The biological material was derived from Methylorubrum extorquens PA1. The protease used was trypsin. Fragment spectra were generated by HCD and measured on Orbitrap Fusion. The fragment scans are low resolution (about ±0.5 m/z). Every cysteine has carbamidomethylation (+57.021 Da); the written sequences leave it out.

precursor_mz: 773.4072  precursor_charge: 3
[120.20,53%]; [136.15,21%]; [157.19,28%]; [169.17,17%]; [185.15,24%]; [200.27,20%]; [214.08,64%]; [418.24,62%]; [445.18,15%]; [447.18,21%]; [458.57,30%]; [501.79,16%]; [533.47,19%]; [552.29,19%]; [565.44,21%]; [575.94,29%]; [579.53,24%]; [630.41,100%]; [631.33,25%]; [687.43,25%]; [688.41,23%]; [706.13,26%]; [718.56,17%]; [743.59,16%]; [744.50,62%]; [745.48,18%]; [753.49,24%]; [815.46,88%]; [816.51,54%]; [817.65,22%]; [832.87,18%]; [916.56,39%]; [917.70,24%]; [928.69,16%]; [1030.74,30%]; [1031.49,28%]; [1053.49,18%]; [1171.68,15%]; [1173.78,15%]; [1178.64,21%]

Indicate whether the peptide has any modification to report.
No modification to report.

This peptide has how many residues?
21 amino acid residues.

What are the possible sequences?
  VNPLKAEDYVFNLANPDGTIK: 99%

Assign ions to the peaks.
418.24 (y4); 533.47 (y5 +D); 630.41 (y6 +P); 744.50 (y7 +N); 815.46 (y8 +A); 928.69 (y9 +L); 1053.49 (y19^2); 214.08 (b2 +VN); 552.29 (b5 +PLK); 565.44 (b10^2); 1171.68 (y11-H2O); 743.59 (b13-H2O^2); 120.20 (immonium F); 136.15 (immonium Y); 631.33 (y6 iso1); 745.48 (y7 iso1); 816.51 (y8 iso1)

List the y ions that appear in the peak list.
y4, y5, y6, y7, y8, y9 and y19.

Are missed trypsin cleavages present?
1, after K5.

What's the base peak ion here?
mz=630.41; ion=y6; description=the last 6 residues (PDGTIK), charge 1+

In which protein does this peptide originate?
Protein HflK (BK022_00535, A0A1S1PE74), residues 170 to 190 (other genes whose proteins hold it: 1).